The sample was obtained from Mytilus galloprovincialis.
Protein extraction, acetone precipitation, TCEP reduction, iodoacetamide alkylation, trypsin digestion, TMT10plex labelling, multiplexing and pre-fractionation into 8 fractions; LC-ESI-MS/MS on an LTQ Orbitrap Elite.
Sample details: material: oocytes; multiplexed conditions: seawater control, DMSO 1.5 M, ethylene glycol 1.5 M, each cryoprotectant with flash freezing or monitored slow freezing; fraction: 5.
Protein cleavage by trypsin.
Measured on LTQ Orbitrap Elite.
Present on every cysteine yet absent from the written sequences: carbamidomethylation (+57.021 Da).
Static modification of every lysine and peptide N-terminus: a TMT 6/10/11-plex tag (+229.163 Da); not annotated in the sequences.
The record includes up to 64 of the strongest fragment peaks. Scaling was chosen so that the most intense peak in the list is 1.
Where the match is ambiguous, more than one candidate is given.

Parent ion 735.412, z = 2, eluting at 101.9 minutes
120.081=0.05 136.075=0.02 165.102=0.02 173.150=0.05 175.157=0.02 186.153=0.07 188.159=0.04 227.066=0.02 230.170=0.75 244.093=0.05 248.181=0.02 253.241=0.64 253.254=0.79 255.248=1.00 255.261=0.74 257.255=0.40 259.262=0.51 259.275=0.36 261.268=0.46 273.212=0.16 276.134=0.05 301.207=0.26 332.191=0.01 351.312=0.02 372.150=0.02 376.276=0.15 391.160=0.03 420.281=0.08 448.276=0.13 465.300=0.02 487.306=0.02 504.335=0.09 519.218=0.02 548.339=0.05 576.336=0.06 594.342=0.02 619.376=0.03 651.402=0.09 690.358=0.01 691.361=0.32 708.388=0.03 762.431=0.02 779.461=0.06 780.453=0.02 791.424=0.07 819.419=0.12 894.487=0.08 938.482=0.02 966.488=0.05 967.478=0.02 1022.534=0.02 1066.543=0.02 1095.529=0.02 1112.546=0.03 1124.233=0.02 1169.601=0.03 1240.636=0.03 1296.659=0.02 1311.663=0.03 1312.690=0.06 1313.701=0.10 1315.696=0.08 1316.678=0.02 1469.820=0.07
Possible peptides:
#1 AFQDQFQK | 99%
Modified residues: only the fixed ones
Calculated monoisotopic mass: 1468.8080 Da
Share of listed intensity explained: 32%
Backbone bonds with an ion: 7 of 7
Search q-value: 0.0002
Precursor neutral mass: 1468.809 Da
Order not shown by the fragments: none
What each peak is:
mz,ion
120.081,Imm-F
230.170,tag ion
273.212,a1
301.207,b1
372.150,int QDQ
376.276,y1
391.160,int FQD
420.281,a2
448.276,b2
487.306,y2-NH3
504.335,y2
519.218,int FQDQ
548.339,a3
576.336,b3
651.402,y3
691.361,b4
762.431,y4-NH3
779.461,y4
791.424,a5
819.419,b5
894.487,y5
966.488,b6
1469.820,parent